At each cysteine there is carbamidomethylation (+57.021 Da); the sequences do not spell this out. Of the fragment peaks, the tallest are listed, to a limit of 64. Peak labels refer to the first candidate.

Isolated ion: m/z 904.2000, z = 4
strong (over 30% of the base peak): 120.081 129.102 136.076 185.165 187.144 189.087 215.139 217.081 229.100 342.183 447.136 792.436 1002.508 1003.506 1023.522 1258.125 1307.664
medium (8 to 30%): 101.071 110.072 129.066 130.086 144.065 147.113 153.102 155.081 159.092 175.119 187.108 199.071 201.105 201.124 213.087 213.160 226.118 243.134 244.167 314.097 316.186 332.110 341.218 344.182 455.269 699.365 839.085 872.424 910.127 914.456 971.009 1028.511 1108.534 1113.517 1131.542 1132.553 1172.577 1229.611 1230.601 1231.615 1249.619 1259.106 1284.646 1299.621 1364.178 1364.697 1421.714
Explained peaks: 101.07 (immonium Q); 175.12 (y1+); 189.09 (a2+); 199.07 (b2-H2O+); 217.08 (b2+); 314.10 (b3-H2O+); 332.11 (b3+); 342.18 (int. PMI); 447.14 (b4+); 455.27 (y4-H2O+); 792.44 (y14++); 839.09 (y22+++); 914.46 (y16++); 971.01 (y17++); 1023.52 (y27+++); 1028.51 (y18++); 1108.53 (y19++); 1172.58 (y20++); 1229.61 (y21++); 1249.62 (y22-NH3++); 1258.13 (y22++); 1307.66 (y23++); 1364.18 (y24++)
Sequence: DTDDVPMILVGNKCDLEDERVVGKEQGQNLAR (probable, 90%)
Theoretical neutral mass: 3612.7512 Da | Error: +5.4 ppm | Share of listed intensity explained: 38%

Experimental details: Species: Homo sapiens. The sample: material: primary fibroblasts; treatment: interleukin 1-beta; extract: cytoplasmic fraction; method: Q Exactive, data-dependent, label-free. Digestion enzyme: trypsin. The data were collected using HCD fragmentation.